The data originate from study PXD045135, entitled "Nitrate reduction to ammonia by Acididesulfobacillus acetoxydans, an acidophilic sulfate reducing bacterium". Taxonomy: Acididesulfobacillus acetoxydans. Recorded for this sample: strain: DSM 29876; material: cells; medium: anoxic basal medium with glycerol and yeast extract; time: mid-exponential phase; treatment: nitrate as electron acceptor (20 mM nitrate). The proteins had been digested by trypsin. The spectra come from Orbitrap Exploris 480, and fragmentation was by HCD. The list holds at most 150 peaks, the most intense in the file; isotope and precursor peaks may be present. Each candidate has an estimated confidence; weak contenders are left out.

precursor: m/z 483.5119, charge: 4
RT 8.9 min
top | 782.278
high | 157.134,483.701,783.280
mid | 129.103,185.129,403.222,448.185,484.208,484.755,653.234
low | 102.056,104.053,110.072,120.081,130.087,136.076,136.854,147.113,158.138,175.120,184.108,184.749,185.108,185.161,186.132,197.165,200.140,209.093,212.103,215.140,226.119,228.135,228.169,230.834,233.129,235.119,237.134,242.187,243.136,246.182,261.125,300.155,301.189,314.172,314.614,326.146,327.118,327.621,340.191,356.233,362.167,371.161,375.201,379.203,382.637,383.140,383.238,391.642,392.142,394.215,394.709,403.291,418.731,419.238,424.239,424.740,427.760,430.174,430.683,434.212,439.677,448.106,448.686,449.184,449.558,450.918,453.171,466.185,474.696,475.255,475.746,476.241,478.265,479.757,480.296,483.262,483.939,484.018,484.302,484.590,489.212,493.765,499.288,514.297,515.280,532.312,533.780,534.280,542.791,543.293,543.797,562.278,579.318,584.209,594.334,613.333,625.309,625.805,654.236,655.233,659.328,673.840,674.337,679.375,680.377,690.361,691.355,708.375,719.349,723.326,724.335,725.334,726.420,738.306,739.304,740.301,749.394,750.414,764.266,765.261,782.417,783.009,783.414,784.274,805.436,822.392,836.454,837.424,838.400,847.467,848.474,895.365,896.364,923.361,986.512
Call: NKIKTPSADEPAFQKEK
Assignment confidence: high, 90%
Modified residues: none | Precursor error: +1.3 ppm | Share of listed intensity explained: 8% | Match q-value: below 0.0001 | Source protein: succinate dehydrogenase (DEACI_2530, A0A8S0X5Q6)
Ion assignments:
immonium E: 102.056
immonium F: 120.081
y1-H2O: 129.103
y1-NH3: 130.087
y1: 147.113
b2-NH3: 226.119
y5++: 340.191
b3: 356.233
y14++++: 394.709
y7++: 424.239
y7++ isotope: 424.740
y12+++: 449.558
b9++: 478.265
y8-H2O++: 479.757
y4-H2O: 514.297
y4-NH3: 515.280
y4: 532.312
b10-H2O++: 533.780
b10-H2O++ isotope: 534.280
b10++: 542.791
b10++ isotope: 543.293
b10++ 2nd isotope: 543.797
y11++: 625.309
y11++ isotope: 625.805
y12++: 673.840
y12++ isotope: 674.337
y5: 679.375
y5 isotope: 680.377
b13-H2O++: 691.355
y6: 750.414
y7: 847.467
y7 isotope: 848.474
Another precursor seems to contribute: LKLNPTPGK/2 at m/z 484.30, with b2 242.187, y3 301.189, y5 499.288, y6 613.333, y7 726.420